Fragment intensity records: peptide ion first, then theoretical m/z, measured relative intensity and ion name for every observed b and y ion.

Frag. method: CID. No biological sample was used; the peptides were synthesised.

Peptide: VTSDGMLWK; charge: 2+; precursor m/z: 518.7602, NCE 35
<147.113, 3> "y1"
<201.123, 223> "b2"
<288.155, 4> "b3"
<289.162, 1> "y4++"
<333.192, 58> "y2"
<375.186, 3> "y6++"
<403.182, 41> "b4"
<418.702, 21> "y7++"
<446.276, 38> "y3"
<460.204, 10> "b5"
<469.226, 51> "y8++"
<577.317, 11> "y4"
<591.244, 14> "b6"
<634.338, 70> "y5"
<704.328, 28> "b7"
<749.365, 65> "y6"
<836.397, 999> "y7"
<890.408, 44> "b8"
<937.445, 120> "y8"

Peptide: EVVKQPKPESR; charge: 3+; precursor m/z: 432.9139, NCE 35
<175.119, 48> "y1"
<196.100, 1> "y3++"
<229.118, 89> "b2"
<244.627, 261> "y4++"
<262.151, 696> "y2"
<292.674, 8> "b5++"
<308.674, 22> "y5++"
<341.200, 11> "b6++"
<357.201, 255> "y6++"
<391.194, 65> "y3"
<405.248, 130> "b7++"
<421.230, 479> "y7++"
<456.282, 9> "b4"
<485.277, 260> "y8++"
<488.246, 999> "y4"
<518.295, 110> "b9++"
<534.812, 785> "y9++"
<584.340, 62> "b5"
<584.346, 62> "y10++"
<616.341, 9> "y5"
<681.393, 7> "b6"
<713.394, 45> "y6"
<809.488, 18> "b7"
<841.453, 7> "y7"
<906.541, 1> "b8"

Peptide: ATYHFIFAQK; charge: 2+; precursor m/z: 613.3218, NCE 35
<173.092, 1> "b2"
<275.171, 54> "y2"
<310.645, 6> "b5++"
<336.155, 10> "b3"
<346.208, 162> "y3"
<367.187, 4> "b6++"
<377.218, 2> "y6++"
<440.721, 12> "b7++"
<445.748, 999> "y7++"
<473.214, 208> "b4"
<476.240, 44> "b8++"
<493.277, 410> "y4"
<527.279, 862> "y8++"
<540.269, 41> "b9++"
<577.803, 223> "y9++"
<606.361, 256> "y5"
<620.283, 174> "b5"
<733.367, 294> "b6"
<753.429, 962> "y6"
<880.435, 194> "b7"
<890.488, 417> "y7"
<951.472, 198> "b8"
<1053.552, 127> "y8"
<1079.531, 212> "b9"
<1154.599, 3> "y9"

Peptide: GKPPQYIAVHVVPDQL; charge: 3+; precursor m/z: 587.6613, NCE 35
<186.124, 5> "b2"
<190.618, 1> "b4++"
<260.160, 9> "y2"
<283.176, 2> "b3"
<336.179, 2> "b6++"
<375.187, 5> "y3"
<380.229, 1> "b4"
<392.721, 5> "b7++"
<404.222, 1> "y7++"
<428.240, 22> "b8++"
<453.756, 4> "y8++"
<472.240, 270> "y4"
<477.774, 3> "b9++"
<489.274, 2> "y9++"
<508.288, 9> "b5"
<546.303, 13> "b10++"
<571.309, 13> "y5"
<595.838, 25> "b11++"
<627.348, 1> "y11++"
<645.372, 999> "b12++"
<670.377, 5> "y6"
<671.351, 3> "b6"
<691.377, 5> "y12++"
<693.898, 30> "b13++"
<739.904, 5> "y13++"
<751.412, 184> "b14++"
<784.435, 4> "b7"
<788.430, 32> "y14++"
<815.441, 526> "b15++"
<852.478, 3> "y15++"
<855.472, 2> "b8"
<906.504, 1> "y8"
<954.541, 1> "b9"
<977.541, 3> "y9"
<1091.600, 1> "b10"
<1190.668, 1> "b11"
<1289.736, 2> "b12"
<1501.816, 1> "b14"

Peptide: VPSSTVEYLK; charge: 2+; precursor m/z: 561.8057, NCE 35
<197.128, 30> "b2"
<260.197, 9> "y2"
<284.160, 11> "b3"
<326.189, 1> "y5++"
<371.193, 5> "b4"
<376.713, 2> "y6++"
<420.229, 1> "y7++"
<423.260, 23> "y3"
<463.745, 4> "y8++"
<472.240, 10> "b5"
<512.271, 999> "y9++"
<571.309, 3> "b6"
<651.371, 30> "y5"
<700.351, 12> "b7"
<752.419, 37> "y6"
<839.451, 56> "y7"
<863.415, 6> "b8"
<926.483, 208> "y8"
<976.499, 16> "b9"
<1023.536, 53> "y9"

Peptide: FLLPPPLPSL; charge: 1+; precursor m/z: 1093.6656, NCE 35
<316.187, 14> "y3"
<374.244, 4> "b3"
<429.271, 8> "y4"
<471.297, 4> "b4"
<526.324, 22> "y5"
<568.349, 14> "b5"
<623.376, 135> "y6"
<665.402, 26> "b6"
<720.429, 999> "y7"
<778.486, 115> "b7"
<833.513, 119> "y8"
<875.539, 9> "b8"
<946.597, 10> "y9"
<962.571, 336> "b9"

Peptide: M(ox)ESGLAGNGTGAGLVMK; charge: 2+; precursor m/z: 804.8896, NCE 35
<277.085, 64> "b2"
<278.153, 86> "y2"
<364.117, 40> "b3"
<377.222, 119> "y3"
<388.720, 2> "y8++"
<417.231, 4> "y9++"
<421.139, 24> "b4"
<474.253, 2> "y10++"
<490.306, 40> "y4"
<534.223, 153> "b5"
<538.282, 9> "y12++"
<547.327, 163> "y5"
<594.824, 7> "y13++"
<605.260, 228> "b6"
<618.364, 64> "y6"
<623.335, 11> "y14++"
<662.281, 39> "b7"
<666.851, 99> "y15++"
<675.386, 224> "y7"
<731.372, 17> "y16++"
<776.324, 174> "b8"
<776.433, 174> "y8"
<833.346, 329> "b9"
<833.455, 329> "y9"
<934.393, 53> "b10"
<947.498, 175> "y10"
<991.415, 20> "b11"
<1004.519, 999> "y11"
<1062.452, 40> "b12"
<1075.556, 764> "y12"
<1119.474, 21> "b13"
<1188.641, 63> "y13"
<1232.558, 78> "b14"
<1245.662, 203> "y14"
<1331.626, 136> "b15"
<1332.694, 195> "y15"
<1461.737, 11> "y16"
<1462.667, 57> "b16"

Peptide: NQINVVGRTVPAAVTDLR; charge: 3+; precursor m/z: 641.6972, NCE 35
<202.119, 1> "y3++"
<243.109, 16> "b2"
<288.203, 59> "y2"
<302.177, 3> "y5++"
<356.193, 17> "b3"
<373.214, 1> "y7++"
<403.230, 18> "y3"
<421.740, 391> "y8++"
<441.251, 27> "b8++"
<471.274, 14> "y9++"
<491.775, 89> "b9++"
<504.278, 35> "y4"
<541.309, 399> "b10++"
<569.304, 11> "b5"
<589.836, 16> "b11++"
<599.849, 12> "y11++"
<603.346, 40> "y5"
<625.354, 33> "b12++"
<628.359, 17> "y12++"
<660.873, 30> "b13++"
<668.373, 6> "b6"
<674.383, 29> "y6"
<677.894, 22> "y13++"
<710.407, 6> "b14++"
<725.394, 3> "b7"
<727.428, 15> "y14++"
<745.420, 14> "y7"
<760.931, 34> "b15++"
<784.449, 49> "y15++"
<818.444, 28> "b16++"
<840.991, 97> "y16++"
<842.473, 999> "y8"
<874.986, 3> "b17++"
<881.495, 6> "b8"
<941.541, 6> "y9"
<982.543, 22> "b9"
<1042.589, 3> "y10"
<1081.611, 201> "b10"
<1249.701, 1> "b12"

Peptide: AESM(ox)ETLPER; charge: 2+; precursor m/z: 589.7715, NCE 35
<175.119, 13> "y1"
<201.087, 27> "b2"
<288.119, 14> "b3"
<304.162, 13> "y2"
<308.177, 1> "y5++"
<401.214, 999> "y3"
<435.154, 26> "b4"
<446.216, 21> "y7++"
<489.732, 482> "y8++"
<514.298, 191> "y4"
<554.253, 24> "y9++"
<564.197, 75> "b5"
<615.346, 154> "y5"
<665.245, 79> "b6"
<744.389, 150> "y6"
<778.329, 433> "b7"
<875.382, 10> "b8"
<891.424, 46> "y7"
<978.456, 150> "y8"
<1004.424, 28> "b9"
<1107.499, 1> "y9"